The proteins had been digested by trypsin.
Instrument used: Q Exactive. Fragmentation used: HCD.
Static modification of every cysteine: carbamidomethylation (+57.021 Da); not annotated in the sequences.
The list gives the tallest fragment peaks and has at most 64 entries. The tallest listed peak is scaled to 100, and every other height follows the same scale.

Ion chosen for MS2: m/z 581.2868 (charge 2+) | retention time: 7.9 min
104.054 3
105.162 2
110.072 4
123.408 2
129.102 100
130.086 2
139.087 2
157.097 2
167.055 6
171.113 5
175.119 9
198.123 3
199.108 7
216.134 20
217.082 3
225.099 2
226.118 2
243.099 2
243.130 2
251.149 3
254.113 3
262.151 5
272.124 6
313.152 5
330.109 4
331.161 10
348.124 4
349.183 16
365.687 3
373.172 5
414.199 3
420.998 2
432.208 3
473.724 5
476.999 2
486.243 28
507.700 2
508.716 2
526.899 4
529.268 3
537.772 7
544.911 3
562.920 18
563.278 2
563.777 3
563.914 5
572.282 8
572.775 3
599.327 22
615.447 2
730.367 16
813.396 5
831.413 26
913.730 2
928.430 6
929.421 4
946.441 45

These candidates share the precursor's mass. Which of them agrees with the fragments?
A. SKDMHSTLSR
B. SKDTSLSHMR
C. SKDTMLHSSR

Select C (SKDTMLHSSR). Matching the b and y ions to the spectrum gives 8 for A, 10 for B and 15 for C.

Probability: 99%
Peak labels: y8 946.441, y4 486.243, y7 831.413, y5 599.327, b2 216.134, y3 349.183, y6 730.367, b3 331.161, y1 175.119, precursor-H2O++ 572.282, b2-NH3 199.108, y9++ 537.772, y8-H2O 928.430, y8++ 473.724, b3-H2O 313.152, b7 813.396, y2 262.151, immonium H 110.072, int DTM-H2O 330.109, y8-NH3 929.421, int DTM 348.124, b2-H2O 198.123, int LH 251.149, y6++ 365.687, b4 432.208, int DT 217.082, b4-H2O 414.199, precursor-NH3++ 572.775, immonium M 104.054, int HS 225.099